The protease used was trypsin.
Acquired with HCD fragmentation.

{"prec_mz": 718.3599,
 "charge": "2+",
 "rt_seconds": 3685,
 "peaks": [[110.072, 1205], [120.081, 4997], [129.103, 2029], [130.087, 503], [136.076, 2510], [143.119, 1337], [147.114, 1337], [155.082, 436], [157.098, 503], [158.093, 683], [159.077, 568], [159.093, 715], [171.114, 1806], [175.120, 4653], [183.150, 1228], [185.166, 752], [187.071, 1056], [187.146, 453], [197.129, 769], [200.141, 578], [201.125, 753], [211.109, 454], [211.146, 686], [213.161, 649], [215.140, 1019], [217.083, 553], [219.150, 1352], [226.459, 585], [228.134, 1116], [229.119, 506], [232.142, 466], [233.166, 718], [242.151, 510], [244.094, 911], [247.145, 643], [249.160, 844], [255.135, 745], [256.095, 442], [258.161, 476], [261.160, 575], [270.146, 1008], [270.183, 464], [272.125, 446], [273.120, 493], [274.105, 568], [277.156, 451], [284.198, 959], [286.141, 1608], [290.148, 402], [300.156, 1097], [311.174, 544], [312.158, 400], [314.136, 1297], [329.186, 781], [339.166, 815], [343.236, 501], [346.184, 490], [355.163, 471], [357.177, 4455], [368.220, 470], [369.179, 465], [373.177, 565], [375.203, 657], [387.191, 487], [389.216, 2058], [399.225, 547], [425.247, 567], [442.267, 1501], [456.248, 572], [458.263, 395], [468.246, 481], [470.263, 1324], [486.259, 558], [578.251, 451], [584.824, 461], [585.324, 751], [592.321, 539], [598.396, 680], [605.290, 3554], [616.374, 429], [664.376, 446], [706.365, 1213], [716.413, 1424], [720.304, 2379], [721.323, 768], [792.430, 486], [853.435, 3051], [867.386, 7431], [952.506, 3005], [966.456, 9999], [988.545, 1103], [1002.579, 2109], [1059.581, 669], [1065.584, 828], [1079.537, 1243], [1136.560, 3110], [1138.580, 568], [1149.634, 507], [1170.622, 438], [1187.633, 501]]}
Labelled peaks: 175.12 (y1 +R) | 290.15 (y2 +D) | 389.22 (y3 +V) | 605.29 (y5 +TD) | 867.39 (y7 +FD) | 966.46 (y8 +V) | 1079.54 (y9 +I) | 1136.56 (y10 +G) | 187.07 (b2 +AD) | 300.16 (b3 +L) | 357.18 (b4 +G) | 470.26 (b5 +I) | 158.09 (y1-NH3) | 273.12 (y2-NH3) | 339.17 (b4-H2O) | 159.08 (a2) | 442.27 (a5) | 143.12 (LG-CO internal) | 171.11 (LG internal) | 185.17 (IV-CO internal) | 201.13 (DL-CO internal) | 213.16 (IV internal) | 217.08 (DT internal) | 219.15 (VF-CO internal) | 229.12 (DL internal) | 247.15 (VF internal) | 270.18 (GIV internal) | 284.20 (LGI internal) | 286.14 (DLG internal) | 399.23 (DLGI internal) | 120.08 (F immonium)
What it could be: {"ADLGIVFDTDVDR": "99%"}
Modifications: none; Monoisotopic mass: 1434.6991 Da; Error: +4.3 ppm; Backbone bonds with an ion: 9 of 12; Observed mass: 1434.705 Da; Residues whose order the peaks leave open: A1-D2, F7-D8, T9-D10